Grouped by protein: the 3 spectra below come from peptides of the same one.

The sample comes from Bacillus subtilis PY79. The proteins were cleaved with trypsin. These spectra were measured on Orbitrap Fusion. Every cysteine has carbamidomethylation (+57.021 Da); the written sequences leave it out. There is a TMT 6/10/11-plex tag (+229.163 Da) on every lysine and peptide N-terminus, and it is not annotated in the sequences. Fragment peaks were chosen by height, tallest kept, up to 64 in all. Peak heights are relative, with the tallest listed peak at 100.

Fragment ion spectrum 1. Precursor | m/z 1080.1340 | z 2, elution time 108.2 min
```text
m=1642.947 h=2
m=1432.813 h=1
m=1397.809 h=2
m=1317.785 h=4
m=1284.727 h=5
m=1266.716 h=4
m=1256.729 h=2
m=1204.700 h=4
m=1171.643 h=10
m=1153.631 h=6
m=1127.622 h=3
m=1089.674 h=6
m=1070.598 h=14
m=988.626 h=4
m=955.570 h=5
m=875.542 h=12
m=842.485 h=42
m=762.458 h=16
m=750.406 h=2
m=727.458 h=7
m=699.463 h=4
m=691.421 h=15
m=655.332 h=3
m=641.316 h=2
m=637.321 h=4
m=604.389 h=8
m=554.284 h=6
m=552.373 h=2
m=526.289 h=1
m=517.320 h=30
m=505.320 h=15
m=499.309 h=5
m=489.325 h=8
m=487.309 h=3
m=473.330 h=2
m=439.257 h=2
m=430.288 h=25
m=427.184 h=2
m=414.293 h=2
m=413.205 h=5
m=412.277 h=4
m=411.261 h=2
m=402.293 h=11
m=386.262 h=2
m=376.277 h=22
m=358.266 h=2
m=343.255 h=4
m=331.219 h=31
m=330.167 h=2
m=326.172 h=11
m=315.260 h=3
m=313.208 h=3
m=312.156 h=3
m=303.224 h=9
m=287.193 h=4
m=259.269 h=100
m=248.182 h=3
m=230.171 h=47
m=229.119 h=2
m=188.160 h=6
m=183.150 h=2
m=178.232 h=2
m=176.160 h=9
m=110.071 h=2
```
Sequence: TVSPLDIDTIIASVEK (prob. 0.99)
Labelled peaks:
```text
m=1642.947 h=2 <y13>
m=1432.813 h=1 <y11>
m=1397.809 h=2 <b11>
m=1317.785 h=4 <y10>
m=1284.727 h=5 <b10>
m=1266.716 h=4 <b10-H2O>
m=1256.729 h=2 <a10>
m=1204.700 h=4 <y9>
m=1171.643 h=10 <b9>
m=1153.631 h=6 <b9-H2O>
m=1127.622 h=3 <n/a>
m=1089.674 h=6 <y8>
m=1070.598 h=14 <b8>
m=988.626 h=4 <y7>
m=955.570 h=5 <b7>
m=875.542 h=12 <y6>
m=842.485 h=42 <b6>
m=762.458 h=16 <y5>
m=750.406 h=2 <n/a>
m=727.458 h=7 <b5>
m=699.463 h=4 <a5>
m=691.421 h=15 <y4>
m=655.332 h=3 <internal-PLDIDT>
m=641.316 h=2 <n/a>
m=637.321 h=4 <n/a>
m=604.389 h=8 <y3>
m=554.284 h=6 <internal-PLDID>
m=552.373 h=2 <n/a>
m=526.289 h=1 <n/a>
m=517.320 h=30 <b3>
m=505.320 h=15 <y2>
m=499.309 h=5 <b3-H2O>
m=489.325 h=8 <a3>
m=487.309 h=3 <y2-H2O>
m=473.330 h=2 <n/a>
m=439.257 h=2 <internal-PLDI>
m=430.288 h=25 <b2>
m=427.184 h=2 <n/a>
m=414.293 h=2 <n/a>
m=413.205 h=5 <internal-SPLD>
m=412.277 h=4 <b2-H2O>
m=411.261 h=2 <n/a>
m=402.293 h=11 <a2>
m=386.262 h=2 <n/a>
m=376.277 h=22 <y1>
m=358.266 h=2 <y1-H2O>
m=343.255 h=4 <n/a>
m=331.219 h=31 <b1>
m=330.167 h=2 <internal-IDT>
m=326.172 h=11 <internal-PLD>
m=315.260 h=3 <n/a>
m=313.208 h=3 <n/a>
m=312.156 h=3 <internal-IDT-H2O>
m=303.224 h=9 <a1>
m=287.193 h=4 <n/a>
m=259.269 h=100 <n/a>
m=248.182 h=3 <n/a>
m=230.171 h=47 <intact tag>
m=229.119 h=2 <internal-LD>
m=188.160 h=6 <n/a>
m=183.150 h=2 <n/a>
m=178.232 h=2 <n/a>
m=176.160 h=9 <n/a>
m=110.071 h=2 <n/a>
```

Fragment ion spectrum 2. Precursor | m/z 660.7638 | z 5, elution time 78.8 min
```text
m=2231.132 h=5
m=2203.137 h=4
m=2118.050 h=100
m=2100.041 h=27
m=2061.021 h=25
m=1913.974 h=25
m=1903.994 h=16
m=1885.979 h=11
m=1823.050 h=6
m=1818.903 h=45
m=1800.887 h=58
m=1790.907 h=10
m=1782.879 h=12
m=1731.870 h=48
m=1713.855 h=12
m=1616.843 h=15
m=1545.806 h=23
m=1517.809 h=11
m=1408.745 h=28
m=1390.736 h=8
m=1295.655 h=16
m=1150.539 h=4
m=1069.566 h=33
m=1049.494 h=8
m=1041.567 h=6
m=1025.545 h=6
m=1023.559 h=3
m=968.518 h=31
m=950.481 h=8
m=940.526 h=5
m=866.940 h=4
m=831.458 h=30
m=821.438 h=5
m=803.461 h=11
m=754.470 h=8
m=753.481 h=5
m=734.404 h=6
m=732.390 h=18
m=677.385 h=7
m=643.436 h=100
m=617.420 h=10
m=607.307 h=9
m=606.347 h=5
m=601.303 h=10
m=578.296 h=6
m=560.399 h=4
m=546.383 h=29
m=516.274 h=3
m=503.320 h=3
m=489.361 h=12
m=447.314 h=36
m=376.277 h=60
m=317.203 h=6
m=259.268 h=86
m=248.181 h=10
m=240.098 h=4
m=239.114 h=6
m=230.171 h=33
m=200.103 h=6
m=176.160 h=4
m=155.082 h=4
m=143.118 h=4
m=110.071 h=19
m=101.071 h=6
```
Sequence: SPFGGGVHTPELHADSLEGLVAQQPGIK (prob. 0.99)
Labelled peaks:
```text
m=2231.132 h=5 <b20>
m=2203.137 h=4 <a20>
m=2118.050 h=100 <b19>
m=2100.041 h=27 <b19-H2O>
m=2061.021 h=25 <b18>
m=1913.974 h=25 <b17-H2O>
m=1903.994 h=16 <n/a>
m=1885.979 h=11 <n/a>
m=1823.050 h=6 <n/a>
m=1818.903 h=45 <b16>
m=1800.887 h=58 <b16-H2O>
m=1790.907 h=10 <a16>
m=1782.879 h=12 <n/a>
m=1731.870 h=48 <b15>
m=1713.855 h=12 <b15-H2O>
m=1616.843 h=15 <b14>
m=1545.806 h=23 <b13>
m=1517.809 h=11 <a13>
m=1408.745 h=28 <b12>
m=1390.736 h=8 <b12-H2O>
m=1295.655 h=16 <b11>
m=1150.539 h=4 <n/a>
m=1069.566 h=33 <b9>
m=1049.494 h=8 <n/a>
m=1041.567 h=6 <a9>
m=1025.545 h=6 <n/a>
m=1023.559 h=3 <n/a>
m=968.518 h=31 <b8>
m=950.481 h=8 <n/a>
m=940.526 h=5 <a8>
m=866.940 h=4 <n/a>
m=831.458 h=30 <b7>
m=821.438 h=5 <n/a>
m=803.461 h=11 <a7>
m=754.470 h=8 <y5-NH3>
m=753.481 h=5 <n/a>
m=734.404 h=6 <n/a>
m=732.390 h=18 <b6>
m=677.385 h=7 <n/a>
m=643.436 h=100 <y4>
m=617.420 h=10 <n/a>
m=607.307 h=9 <n/a>
m=606.347 h=5 <n/a>
m=601.303 h=10 <n/a>
m=578.296 h=6 <n/a>
m=560.399 h=4 <n/a>
m=546.383 h=29 <y3>
m=516.274 h=3 <n/a>
m=503.320 h=3 <n/a>
m=489.361 h=12 <y2>
m=447.314 h=36 <n/a>
m=376.277 h=60 <y1>
m=317.203 h=6 <b1>
m=259.268 h=86 <n/a>
m=248.181 h=10 <n/a>
m=240.098 h=4 <n/a>
m=239.114 h=6 <internal-HT>
m=230.171 h=33 <intact tag>
m=200.103 h=6 <internal-AQ>
m=176.160 h=4 <n/a>
m=155.082 h=4 <internal-PG>
m=143.118 h=4 <n/a>
m=110.071 h=19 <Imm-H>
m=101.071 h=6 <Imm-Q>
```

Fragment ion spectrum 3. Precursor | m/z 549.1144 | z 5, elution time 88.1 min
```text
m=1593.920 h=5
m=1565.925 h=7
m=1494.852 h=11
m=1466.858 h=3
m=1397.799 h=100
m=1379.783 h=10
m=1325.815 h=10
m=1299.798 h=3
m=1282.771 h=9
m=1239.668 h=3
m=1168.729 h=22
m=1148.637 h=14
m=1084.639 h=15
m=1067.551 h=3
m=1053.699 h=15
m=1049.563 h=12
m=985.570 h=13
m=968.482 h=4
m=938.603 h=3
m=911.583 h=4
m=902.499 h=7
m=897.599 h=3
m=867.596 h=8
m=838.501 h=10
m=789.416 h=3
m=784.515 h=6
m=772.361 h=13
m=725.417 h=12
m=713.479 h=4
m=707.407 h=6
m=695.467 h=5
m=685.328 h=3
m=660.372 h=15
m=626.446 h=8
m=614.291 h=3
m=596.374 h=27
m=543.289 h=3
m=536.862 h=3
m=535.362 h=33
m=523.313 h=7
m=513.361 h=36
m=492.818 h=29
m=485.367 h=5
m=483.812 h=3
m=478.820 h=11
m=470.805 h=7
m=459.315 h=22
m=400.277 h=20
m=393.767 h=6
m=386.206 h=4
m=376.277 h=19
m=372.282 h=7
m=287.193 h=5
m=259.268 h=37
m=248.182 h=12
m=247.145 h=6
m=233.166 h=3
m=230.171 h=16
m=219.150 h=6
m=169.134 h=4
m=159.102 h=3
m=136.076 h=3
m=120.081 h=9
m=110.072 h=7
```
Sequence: GLLISAIRDNDPVVFLEHM(+15.99)K (prob. 0.99)
Labelled peaks:
```text
m=1593.920 h=5 <b13>
m=1565.925 h=7 <a13>
m=1494.852 h=11 <b12>
m=1466.858 h=3 <a12>
m=1397.799 h=100 <b11>
m=1379.783 h=10 <b11-H2O>
m=1325.815 h=10 <n/a>
m=1299.798 h=3 <n/a>
m=1282.771 h=9 <b10>
m=1239.668 h=3 <n/a>
m=1168.729 h=22 <b9>
m=1148.637 h=14 <y7>
m=1084.639 h=15 <y7-CH4SO>
m=1067.551 h=3 <n/a>
m=1053.699 h=15 <b8>
m=1049.563 h=12 <y6>
m=985.570 h=13 <y6-CH4SO>
m=968.482 h=4 <n/a>
m=938.603 h=3 <n/a>
m=911.583 h=4 <n/a>
m=902.499 h=7 <y5>
m=897.599 h=3 <b7>
m=867.596 h=8 <n/a>
m=838.501 h=10 <y5-CH4SO>
m=789.416 h=3 <y4>
m=784.515 h=6 <b6>
m=772.361 h=13 <n/a>
m=725.417 h=12 <y4-CH4SO>
m=713.479 h=4 <b5>
m=707.407 h=6 <n/a>
m=695.467 h=5 <b5-H2O>
m=685.328 h=3 <n/a>
m=660.372 h=15 <y3>
m=626.446 h=8 <b4>
m=614.291 h=3 <n/a>
m=596.374 h=27 <y3-CH4SO>
m=543.289 h=3 <n/a>
m=536.862 h=3 <n/a>
m=535.362 h=33 <n/a>
m=523.313 h=7 <y2>
m=513.361 h=36 <b3>
m=492.818 h=29 <n/a>
m=485.367 h=5 <a3>
m=483.812 h=3 <n/a>
m=478.820 h=11 <n/a>
m=470.805 h=7 <n/a>
m=459.315 h=22 <y2-CH4SO>
m=400.277 h=20 <b2>
m=393.767 h=6 <n/a>
m=386.206 h=4 <y4-H2O(2+)>
m=376.277 h=19 <y1>
m=372.282 h=7 <a2>
m=287.193 h=5 <b1>
m=259.268 h=37 <n/a>
m=248.182 h=12 <n/a>
m=247.145 h=6 <internal-VF>
m=233.166 h=3 <n/a>
m=230.171 h=16 <intact tag>
m=219.150 h=6 <internal-VF-CO>
m=169.134 h=4 <n/a>
m=159.102 h=3 <n/a>
m=136.076 h=3 <n/a>
m=120.081 h=9 <Imm-F>
m=110.072 h=7 <Imm-H>
```

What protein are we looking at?
Pyruvate dehydrogenase E1 component subunit beta (pdhB, P21882).

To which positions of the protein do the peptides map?
SPFGGGVHTPELHADSLEGLVAQQPGIK (117-144), GLLISAIRDNDPVVFLEHMK (156-175), TVSPLDIDTIIASVEK (238-253).

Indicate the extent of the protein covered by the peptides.
Covered residues: 64/325 (20%).